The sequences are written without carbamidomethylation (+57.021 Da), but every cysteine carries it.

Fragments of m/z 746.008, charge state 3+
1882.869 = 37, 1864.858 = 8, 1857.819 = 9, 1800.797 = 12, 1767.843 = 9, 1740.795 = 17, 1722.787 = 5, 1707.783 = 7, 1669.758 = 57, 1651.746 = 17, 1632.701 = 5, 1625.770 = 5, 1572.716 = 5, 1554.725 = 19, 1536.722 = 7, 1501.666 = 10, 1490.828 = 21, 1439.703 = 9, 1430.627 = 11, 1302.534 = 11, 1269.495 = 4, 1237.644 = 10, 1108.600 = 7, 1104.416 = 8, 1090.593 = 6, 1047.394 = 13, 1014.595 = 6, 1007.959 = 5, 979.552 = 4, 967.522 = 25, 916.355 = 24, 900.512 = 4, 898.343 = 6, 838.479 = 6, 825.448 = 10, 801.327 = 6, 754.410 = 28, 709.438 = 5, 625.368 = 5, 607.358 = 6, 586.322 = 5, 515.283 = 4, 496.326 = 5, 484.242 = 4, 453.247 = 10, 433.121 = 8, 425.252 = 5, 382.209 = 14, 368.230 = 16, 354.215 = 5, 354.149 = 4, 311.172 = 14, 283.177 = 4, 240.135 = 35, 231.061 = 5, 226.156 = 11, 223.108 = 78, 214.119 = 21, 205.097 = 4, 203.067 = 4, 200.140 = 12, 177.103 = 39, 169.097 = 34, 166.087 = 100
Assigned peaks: 166.087 y_1; 205.097 y_2-H2O; 214.119 b_3; 223.108 y_2; 240.135 int. AAP; 283.177 a_4; 311.172 b_4; 354.149 y_3; 354.215 a_5; 368.230 int. PAAK; 382.209 b_5; 425.252 a_6; 433.121 int. SDDD; 453.247 b_6; 484.242 int. KEEP; 496.326 int. PAAKK; 515.283 int. KKEE; 625.368 int. PAAKKE; 709.438 b_8; 838.479 b_9; 967.522 b_10; 1269.495 y_11; 1767.843 b_17; 1864.858 b_18-H2O; 1882.869 b_18
Best hit: AAAPAAKKEEPKEESDDDMGF
Probability correct: 0.99
Modifications: none
Explained intensity: 47%
Backbone bonds with an ion: 11 of 20
Protein: Large ribosomal subunit protein uL10 (rplp-0, Q93572)
Position in protein: 288-308
Precursor neutral mass: 2235.002 Da
Specificity: one end was not made by the enzyme
Order taken from the database: P11-D17

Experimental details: The sample analysed here came from Caenorhabditis elegans. Recorded for this sample: strain: syp-4::ha(ie29); gfp::cosa-1(meIs8); genotype: HA-tagged SYP-4, GFP-tagged COSA-1; material: meiotic nuclei from germline; time: young adult (48 hours after L1); medium: peptone-enriched nematode growth medium with E. coli OP50; treatment: bait: anti-HA antibody (SYP-4::HA); extract: anti-HA immunoprecipitation, in-gel digestion. Protein digestion was performed with chymotrypsin.